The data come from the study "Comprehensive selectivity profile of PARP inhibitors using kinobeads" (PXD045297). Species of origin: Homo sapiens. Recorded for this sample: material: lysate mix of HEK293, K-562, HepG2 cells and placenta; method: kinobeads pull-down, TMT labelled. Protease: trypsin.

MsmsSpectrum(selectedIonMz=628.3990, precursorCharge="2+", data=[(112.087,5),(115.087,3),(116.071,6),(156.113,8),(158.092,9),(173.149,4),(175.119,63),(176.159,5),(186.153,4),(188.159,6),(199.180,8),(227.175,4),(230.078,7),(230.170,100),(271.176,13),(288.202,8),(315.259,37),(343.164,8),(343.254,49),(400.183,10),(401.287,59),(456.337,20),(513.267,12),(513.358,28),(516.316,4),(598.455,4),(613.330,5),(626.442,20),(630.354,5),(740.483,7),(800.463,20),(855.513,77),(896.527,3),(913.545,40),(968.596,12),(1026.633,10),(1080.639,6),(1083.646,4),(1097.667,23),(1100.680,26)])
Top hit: (+229.16)-IIGINDIIR 0.99
Modifications: a TMT 6/10/11-plex tag on the N-terminus; Monoisotopic mass: 1254.7863 Da; Precursor mass error: -2.2 ppm; Explained intensity: 84%; Cleavages seen: 8 of 8; Organism: Homo sapiens; Precursor neutral mass: 1254.783 Da; Termini: one end was not made by the enzyme; Residues the ladder does not order: none
Interpreted peaks: 175.119 -> y1, 288.202 -> y2, 401.287 -> y3, 516.316 -> y4, 630.354 -> y5, 800.463 -> y7, 913.545 -> y8, 343.254 -> b1, 456.337 -> b2, 513.358 -> b3, 626.442 -> b4, 740.483 -> b5, 855.513 -> b6, 968.596 -> b7, 158.092 -> y1-17, 271.176 -> y2-17, 613.330 -> y5-17, 896.527 -> y8-17, 315.259 -> a1, 199.180 -> int II-28, 227.175 -> int II, 230.078 -> int ND, 343.164 -> int IND, 400.183 -> int GIND, 112.087 -> immonium R-17, 230.170 -> tag ion